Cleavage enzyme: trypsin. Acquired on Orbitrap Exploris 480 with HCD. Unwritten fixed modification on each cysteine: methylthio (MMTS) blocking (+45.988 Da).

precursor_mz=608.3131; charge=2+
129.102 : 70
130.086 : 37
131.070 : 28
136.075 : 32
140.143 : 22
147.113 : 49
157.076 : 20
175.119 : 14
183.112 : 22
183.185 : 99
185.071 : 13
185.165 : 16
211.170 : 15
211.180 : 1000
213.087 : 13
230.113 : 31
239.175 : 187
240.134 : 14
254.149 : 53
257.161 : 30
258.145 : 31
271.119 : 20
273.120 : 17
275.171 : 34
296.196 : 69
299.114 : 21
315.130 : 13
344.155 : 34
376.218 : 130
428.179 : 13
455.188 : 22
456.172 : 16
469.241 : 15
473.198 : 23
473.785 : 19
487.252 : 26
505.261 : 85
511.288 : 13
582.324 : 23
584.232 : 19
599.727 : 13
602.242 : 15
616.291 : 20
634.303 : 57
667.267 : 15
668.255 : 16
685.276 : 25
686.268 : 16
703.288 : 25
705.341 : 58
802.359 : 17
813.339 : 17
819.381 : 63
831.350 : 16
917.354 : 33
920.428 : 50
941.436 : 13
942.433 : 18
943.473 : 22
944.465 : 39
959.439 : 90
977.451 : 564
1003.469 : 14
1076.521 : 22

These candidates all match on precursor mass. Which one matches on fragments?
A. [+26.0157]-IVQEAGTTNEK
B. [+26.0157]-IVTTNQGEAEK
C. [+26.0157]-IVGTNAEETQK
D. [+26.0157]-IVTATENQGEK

C, namely [+26.0157]-IVGTNAEETQK. The b and y ions that match come to 4 for A, 4 for B, 14 for C and 4 for D.

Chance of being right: 85%
Ions assigned:
  129.102 y1-H2O+
  130.086 y1-NH3+
  147.113 y1+
  211.180 a2+
  230.113 TQ internal
  239.175 b2+
  257.161 y2-H2O+
  258.145 y2-NH3+
  273.120 GTN internal
  275.171 y2+
  296.196 b3+
  315.130 NAE internal
  344.155 GTNA internal
  376.218 y3+
  487.252 y4-H2O+
  505.261 y4+
  511.288 b5+
  582.324 b6+
  616.291 y5-H2O+
  634.303 y5+
  705.341 y6+
  802.359 y7-NH3+
  819.381 y7+
  920.428 y8+
  959.439 y9-H2O+
  977.451 y9+
  1076.521 y10+